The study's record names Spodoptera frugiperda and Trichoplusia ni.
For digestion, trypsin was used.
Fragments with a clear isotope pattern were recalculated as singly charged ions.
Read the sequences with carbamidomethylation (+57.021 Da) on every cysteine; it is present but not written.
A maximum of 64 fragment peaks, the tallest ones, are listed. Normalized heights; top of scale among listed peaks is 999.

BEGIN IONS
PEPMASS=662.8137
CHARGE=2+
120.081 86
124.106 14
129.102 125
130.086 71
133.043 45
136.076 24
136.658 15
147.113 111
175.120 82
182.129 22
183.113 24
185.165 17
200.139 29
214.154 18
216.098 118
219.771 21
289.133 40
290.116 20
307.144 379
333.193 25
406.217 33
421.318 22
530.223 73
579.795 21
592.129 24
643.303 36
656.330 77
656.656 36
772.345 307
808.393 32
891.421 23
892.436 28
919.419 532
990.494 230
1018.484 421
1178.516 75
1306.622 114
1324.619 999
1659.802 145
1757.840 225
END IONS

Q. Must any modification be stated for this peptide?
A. No, there is none to report.

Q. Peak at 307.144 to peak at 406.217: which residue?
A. It works out to 99.073, which fits valine (V) (residue mass 99.068).

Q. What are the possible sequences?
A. EREDIEFVCK (confidence 98%)

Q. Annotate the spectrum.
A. immonium F 120.081, y1-H2O 129.102, y1-NH3 130.086, immonium C(cam) 133.043, y1 147.113, y2-H2O 289.133, y2-NH3 290.116, y2 307.144, y3 406.217, b4 530.223, b5 643.303, b6 772.345, a7 891.421, y7-H2O 892.436, b7 919.419, a8 990.494, b8 1018.484, b9 1178.516, precursor 1324.619

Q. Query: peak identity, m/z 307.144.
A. The peak at m/z 307.144 is the ion y2, which here means the last 2 residues (CK), charge 1+.